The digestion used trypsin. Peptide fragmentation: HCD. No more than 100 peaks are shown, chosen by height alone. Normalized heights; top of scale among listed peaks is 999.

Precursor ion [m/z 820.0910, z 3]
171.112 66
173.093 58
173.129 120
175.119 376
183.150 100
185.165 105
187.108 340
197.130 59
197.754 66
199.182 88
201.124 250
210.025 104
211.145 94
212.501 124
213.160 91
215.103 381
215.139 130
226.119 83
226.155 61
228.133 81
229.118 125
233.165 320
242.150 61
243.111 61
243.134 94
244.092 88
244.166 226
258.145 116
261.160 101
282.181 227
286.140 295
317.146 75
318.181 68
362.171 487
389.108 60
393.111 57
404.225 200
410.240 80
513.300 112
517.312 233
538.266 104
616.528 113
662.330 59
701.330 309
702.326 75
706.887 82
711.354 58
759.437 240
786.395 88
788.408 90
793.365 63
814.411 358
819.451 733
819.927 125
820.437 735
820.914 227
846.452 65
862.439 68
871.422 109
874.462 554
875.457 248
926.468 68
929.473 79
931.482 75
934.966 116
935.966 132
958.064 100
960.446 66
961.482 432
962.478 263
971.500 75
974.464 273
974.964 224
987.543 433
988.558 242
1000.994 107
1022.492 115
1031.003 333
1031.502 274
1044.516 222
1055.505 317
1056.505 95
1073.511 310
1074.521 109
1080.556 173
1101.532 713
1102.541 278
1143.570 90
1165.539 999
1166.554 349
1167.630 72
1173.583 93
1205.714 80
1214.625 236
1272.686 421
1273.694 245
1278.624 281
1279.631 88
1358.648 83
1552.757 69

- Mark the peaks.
  - 175.119: y1+ +R
- 404.225: y3+ +QT
- 517.312: y4+ +L
- 759.437: y6+ +EL
- 874.462: y7+ +D
- 987.543: y8+ +L
- 1272.686: y11+ +N(deam)GL
- 261.160: b2+ +LF
- 786.395: b7+
- 1073.511: b10+ +EGT
- 1358.648: b13+ +IN(deam)G
- 971.500: b18++
- 711.354: b6-H2O+
- 1055.505: b10-H2O+
- 233.165: a2+
- 814.411: p-NH3+++
- 244.092: internal GEG
- 286.140: internal IN(deam)G
- 1056.505: b10-H2O+ 13C
- 1074.521: b10+ 13C
- 1273.694: y11+ 13C

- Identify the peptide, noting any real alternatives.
  1. LFIHSMGEGTIN(deam)GLLDELLQTR | 99%